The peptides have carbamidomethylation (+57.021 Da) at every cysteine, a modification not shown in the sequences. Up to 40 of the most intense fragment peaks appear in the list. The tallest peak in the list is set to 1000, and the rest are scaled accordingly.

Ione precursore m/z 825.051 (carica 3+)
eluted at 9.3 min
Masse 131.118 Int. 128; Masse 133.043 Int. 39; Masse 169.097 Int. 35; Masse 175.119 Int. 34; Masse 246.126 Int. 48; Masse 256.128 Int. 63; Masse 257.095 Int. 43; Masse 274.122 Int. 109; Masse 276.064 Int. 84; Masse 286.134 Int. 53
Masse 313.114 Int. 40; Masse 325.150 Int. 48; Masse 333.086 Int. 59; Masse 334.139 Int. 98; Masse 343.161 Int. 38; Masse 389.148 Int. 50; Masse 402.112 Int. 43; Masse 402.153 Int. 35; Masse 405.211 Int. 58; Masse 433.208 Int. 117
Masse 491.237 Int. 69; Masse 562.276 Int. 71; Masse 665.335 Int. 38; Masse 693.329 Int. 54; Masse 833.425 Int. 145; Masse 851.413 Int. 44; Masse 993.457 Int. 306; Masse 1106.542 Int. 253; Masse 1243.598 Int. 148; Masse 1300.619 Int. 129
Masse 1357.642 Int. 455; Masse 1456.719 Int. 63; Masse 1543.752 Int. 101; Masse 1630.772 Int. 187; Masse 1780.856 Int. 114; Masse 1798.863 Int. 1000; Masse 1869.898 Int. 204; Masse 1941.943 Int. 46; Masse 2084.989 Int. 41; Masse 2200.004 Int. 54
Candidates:
1) LCDGSAAPASSVGGHLCGTLAGCVR (99%)
Modified residues: only the fixed ones | Backbone bonds with an ion: 17 of 24 | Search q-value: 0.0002 | Neutral mass: 2472.131 Da | Order not shown by the fragments: L1-C2, G4-A6, G18-L20, G22-V24
Explained peaks:
mz,ion
1798.863,y18
1357.642,y13
993.457,y9
1106.542,y10
1869.898,y19
1630.772,y16
1243.598,y11
833.425,y8
1300.619,y12
1780.856,y18-H2O
274.122,b2
1543.752,y15
276.064,internal CD
562.276,y5
491.237,y4
1456.719,y14
256.128,internal PAS
333.086,internal CDG
2200.004,y23
389.148,b3
246.126,y4^2+
851.413,y17^2+
2084.989,y22
133.043,immonium C(cam)
343.161,internal PASS
169.097,internal AP
175.119,y1

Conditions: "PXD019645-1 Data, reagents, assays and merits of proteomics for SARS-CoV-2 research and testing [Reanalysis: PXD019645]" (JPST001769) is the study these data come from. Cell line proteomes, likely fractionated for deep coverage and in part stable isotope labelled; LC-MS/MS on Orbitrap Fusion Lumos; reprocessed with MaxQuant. The proteins underwent trypsin digestion. Source instrument: Orbitrap Fusion Lumos.